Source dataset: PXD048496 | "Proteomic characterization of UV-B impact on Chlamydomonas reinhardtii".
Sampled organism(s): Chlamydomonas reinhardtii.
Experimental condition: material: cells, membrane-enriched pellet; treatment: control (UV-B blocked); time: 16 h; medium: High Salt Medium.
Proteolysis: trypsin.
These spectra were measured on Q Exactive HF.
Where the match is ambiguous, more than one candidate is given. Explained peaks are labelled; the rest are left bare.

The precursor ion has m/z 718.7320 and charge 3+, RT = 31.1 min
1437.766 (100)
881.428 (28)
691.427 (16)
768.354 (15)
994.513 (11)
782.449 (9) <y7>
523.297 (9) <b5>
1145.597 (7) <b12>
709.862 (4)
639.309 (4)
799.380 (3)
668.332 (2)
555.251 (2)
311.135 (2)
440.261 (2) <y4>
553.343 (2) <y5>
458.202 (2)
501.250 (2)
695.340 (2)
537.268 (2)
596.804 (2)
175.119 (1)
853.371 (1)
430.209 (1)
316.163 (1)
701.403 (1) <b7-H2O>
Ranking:
#1 (+27.99)-AGRPIPVPGSGQQVTQLGHVK | very low, 35%
Observed mass: 2153.174 Da